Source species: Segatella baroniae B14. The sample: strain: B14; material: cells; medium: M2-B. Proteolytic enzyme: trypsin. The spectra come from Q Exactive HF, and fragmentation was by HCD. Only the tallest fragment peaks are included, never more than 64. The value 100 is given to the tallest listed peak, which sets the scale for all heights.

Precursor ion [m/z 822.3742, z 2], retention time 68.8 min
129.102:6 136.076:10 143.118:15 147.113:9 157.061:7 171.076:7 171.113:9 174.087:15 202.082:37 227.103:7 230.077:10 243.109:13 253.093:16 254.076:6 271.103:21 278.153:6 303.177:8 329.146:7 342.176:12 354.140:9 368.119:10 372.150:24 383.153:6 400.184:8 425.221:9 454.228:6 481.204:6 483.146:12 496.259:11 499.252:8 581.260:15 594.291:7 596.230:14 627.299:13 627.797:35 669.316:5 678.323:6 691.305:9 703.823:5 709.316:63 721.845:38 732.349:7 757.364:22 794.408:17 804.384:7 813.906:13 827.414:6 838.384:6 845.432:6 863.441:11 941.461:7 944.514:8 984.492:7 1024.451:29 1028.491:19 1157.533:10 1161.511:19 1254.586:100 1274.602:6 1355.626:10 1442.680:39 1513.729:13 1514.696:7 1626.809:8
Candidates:
* NSSTPESNSLMAFMK: 99%
Mods: none
Calculated monoisotopic mass: 1642.7331 Da
Error: +0.5 ppm
Intensity explained: 39%
Cleavages seen: 12 of 14
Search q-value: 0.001
From protein: Putative lipoprotein (PBR_0668, D8DZR1)
Position in protein: 353-367
Observed mass: 1642.734 Da
Cleavage: one end was not made by the enzyme
Labelled peaks: 147.113 y1; 278.153 y2; 425.221 y3; 496.259 y4; 627.299 y5; 827.414 y7; 941.461 y8; 1028.491 y9; 1157.533 y10; 1254.586 y11; 627.797 y11^2+; 1355.626 y12; 678.323 y12^2+; 202.082 b2; 129.102 y1-H2O; 669.316 y12-H2O^2+; 271.103 b3-H2O; 372.150 b4-H2O; 174.087 a2; 227.103 internal-PE